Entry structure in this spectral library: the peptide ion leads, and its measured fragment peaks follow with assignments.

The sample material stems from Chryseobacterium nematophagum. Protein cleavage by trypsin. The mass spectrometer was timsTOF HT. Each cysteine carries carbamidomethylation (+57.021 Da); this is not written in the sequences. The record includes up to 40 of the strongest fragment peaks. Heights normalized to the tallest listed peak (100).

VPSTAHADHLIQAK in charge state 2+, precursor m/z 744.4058
329.180:2 y3-NH3; 346.208:2 y3; 459.293:5 y4; 515.259:4 b10 2+; 522.269:2
574.275:2; 593.305:2 b6; 621.813:2; 657.352:2; 664.342:2 b7
680.302:2; 694.870:18 y13 2+; 709.432:5 y6; 735.400:6 prec-H2O 2+; 779.368:4 b8
817.359:3; 824.461:2 y7; 824.472:2; 895.503:5 y8; 902.455:3
916.428:4 b9; 930.460:2; 1001.517:2 a10; 1029.507:4 b10; 1032.561:8 y9
1103.599:3 y10; 1142.584:3; 1142.596:8 b11; 1171.586:3; 1204.644:4 y11
1243.655:2; 1270.659:10 b12; 1273.671:3 y12-H2O; 1291.676:6 y12; 1291.685:6
1370.698:3; 1388.732:35 y13; 1451.782:4; 1470.781:5; 1487.802:100 prec
How sure: confident

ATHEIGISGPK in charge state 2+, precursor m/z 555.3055
267.108:5 int. HE; 274.128:3; 292.142:4 b3-H2O; 301.187:10 y3; 310.151:10 b3
368.156:3 int. THE; 380.192:3 int. HEI; 388.220:18 y4; 411.200:3 a4; 421.183:3 b4-H2O
437.216:2 int. HEIG; 439.194:20 b4; 501.304:4 y5; 522.301:2; 524.283:2 a5
550.300:2; 552.278:4 b5; 558.326:38 y6; 609.299:7 b6; 653.398:2 y7-H2O
671.410:60 y7; 676.343:2; 694.353:5; 722.387:4 b7; 782.441:10 y8-H2O
800.452:84 y8; 809.423:3 b8; 848.428:2 b9-H2O; 866.439:2 b9; 901.491:4
919.503:4 y9-H2O; 937.513:100 y9; 1004.521:2; 1011.523:2; 1020.550:4 y10-H2O
1030.536:9; 1038.561:21 y10; 1073.565:3; 1091.586:8; 1109.599:45 prec
How sure: confident